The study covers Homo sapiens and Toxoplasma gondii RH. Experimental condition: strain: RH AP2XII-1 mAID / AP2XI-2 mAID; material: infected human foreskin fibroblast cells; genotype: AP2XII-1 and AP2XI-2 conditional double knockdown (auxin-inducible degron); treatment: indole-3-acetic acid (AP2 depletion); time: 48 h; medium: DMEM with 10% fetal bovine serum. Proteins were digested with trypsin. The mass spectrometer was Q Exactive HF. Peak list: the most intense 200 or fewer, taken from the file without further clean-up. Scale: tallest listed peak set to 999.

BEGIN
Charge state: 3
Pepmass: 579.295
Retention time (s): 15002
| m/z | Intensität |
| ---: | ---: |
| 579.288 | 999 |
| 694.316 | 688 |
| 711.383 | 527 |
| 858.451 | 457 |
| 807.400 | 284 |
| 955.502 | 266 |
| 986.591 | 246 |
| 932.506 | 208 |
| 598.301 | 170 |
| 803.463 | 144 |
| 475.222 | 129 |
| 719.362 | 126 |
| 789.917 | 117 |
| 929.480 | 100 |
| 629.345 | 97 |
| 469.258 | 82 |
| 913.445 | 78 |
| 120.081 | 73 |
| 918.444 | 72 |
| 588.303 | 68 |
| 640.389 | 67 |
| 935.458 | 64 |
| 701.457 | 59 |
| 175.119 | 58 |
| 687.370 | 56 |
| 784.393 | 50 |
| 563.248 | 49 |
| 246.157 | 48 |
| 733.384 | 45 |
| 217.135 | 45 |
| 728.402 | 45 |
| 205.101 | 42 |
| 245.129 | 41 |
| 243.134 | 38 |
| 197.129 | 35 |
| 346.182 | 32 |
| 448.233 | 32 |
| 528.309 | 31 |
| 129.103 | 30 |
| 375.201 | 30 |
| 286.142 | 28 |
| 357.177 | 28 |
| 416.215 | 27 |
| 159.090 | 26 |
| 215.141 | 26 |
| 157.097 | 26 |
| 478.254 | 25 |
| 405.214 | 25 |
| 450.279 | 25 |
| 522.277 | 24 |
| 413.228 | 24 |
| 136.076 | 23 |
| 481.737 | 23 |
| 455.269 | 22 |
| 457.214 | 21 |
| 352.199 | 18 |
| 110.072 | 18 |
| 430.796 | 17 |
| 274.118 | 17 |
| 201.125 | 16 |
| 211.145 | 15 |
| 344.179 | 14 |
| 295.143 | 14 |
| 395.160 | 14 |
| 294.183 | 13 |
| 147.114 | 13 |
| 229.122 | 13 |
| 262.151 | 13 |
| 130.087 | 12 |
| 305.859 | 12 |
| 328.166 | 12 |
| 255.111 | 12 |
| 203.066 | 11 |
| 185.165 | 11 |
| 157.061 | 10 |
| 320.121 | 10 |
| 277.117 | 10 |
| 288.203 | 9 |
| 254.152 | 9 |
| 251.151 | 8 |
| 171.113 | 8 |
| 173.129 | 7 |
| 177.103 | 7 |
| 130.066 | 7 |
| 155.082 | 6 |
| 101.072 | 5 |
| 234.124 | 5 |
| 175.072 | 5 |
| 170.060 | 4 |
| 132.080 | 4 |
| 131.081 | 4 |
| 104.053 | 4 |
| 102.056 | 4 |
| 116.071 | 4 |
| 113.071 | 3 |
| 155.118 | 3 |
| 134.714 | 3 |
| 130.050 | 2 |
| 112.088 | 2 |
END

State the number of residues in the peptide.
The peptide has 15 residues.

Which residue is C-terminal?
Arginine [R].

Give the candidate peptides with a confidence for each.
TMLEIVNQLDGFEAR
How sure: 98%

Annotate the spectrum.
* 101.072 = Q immonium
* 102.056 = E immonium
* 104.053 = M immonium
* 112.088 = R-NH3 immonium
* 120.081 = F immonium
* 175.119 = y1+
* 205.101 = a2+
* 246.157 = y2+
* 286.142 = int LDG
* 328.166 = b3-H2O+
* 346.182 = b3+
* 357.177 = int QLD
* 375.201 = y3+
* 457.214 = b4-H2O+
* 475.222 = b4+
* 522.277 = y4+
* 588.303 = b5+
* 687.370 = b6+
* 694.316 = y6+
* 784.393 = b7-NH3+
* 807.400 = y7+
* 918.444 = y8-NH3+
* 929.480 = b8+
* 935.458 = y8+
Probable co-eluting peptide: SDPFLEFFR, charge 2, m/z 579.29; its peaks: b2+ 203.066, y3+ 469.258, y4+ 598.301, y5+ 711.383, y6+ 858.451, y7+ 955.502